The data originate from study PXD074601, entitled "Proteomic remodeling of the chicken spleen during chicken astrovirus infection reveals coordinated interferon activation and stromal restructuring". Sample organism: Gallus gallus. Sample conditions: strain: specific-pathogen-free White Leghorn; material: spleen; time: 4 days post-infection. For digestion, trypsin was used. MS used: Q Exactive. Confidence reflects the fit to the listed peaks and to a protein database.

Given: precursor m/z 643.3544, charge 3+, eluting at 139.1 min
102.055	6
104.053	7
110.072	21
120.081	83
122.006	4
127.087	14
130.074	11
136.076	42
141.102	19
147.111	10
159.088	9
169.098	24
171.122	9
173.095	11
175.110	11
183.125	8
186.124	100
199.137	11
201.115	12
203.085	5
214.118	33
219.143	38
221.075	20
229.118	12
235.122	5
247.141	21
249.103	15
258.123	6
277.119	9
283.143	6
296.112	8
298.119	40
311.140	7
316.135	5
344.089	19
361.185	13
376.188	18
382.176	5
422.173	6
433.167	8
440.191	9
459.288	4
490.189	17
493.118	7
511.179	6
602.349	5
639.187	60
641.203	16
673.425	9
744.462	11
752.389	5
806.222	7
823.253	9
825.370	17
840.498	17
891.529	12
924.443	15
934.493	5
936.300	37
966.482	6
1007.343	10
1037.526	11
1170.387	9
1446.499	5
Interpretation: VC[+45.9877]PRPPEVLFATINVVK, 99%
Mods: methylthio (MMTS) blocking on C2; Calculated monoisotopic mass: 1927.0423 Da; Precursor error: -0.5 ppm; Explained intensity: 21%; Cleavages seen: 8 of 16; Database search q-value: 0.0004; Protein match: Beta-2-glycoprotein 1 (APOH, A0A8V1AKW2); Species: Gallus gallus; Measured neutral mass: 1927.041 Da
Fragment assignments: 120.081 is F immonium, 221.075 is a2+, 825.370 is b7+, 840.498 is y15++, 924.443 is b8+, 891.529 is y8+, 1037.526 is b9+, 744.462 is y7+, 147.111 is y1+, 673.425 is y6+, 102.055 is E immonium, 459.288 is y4+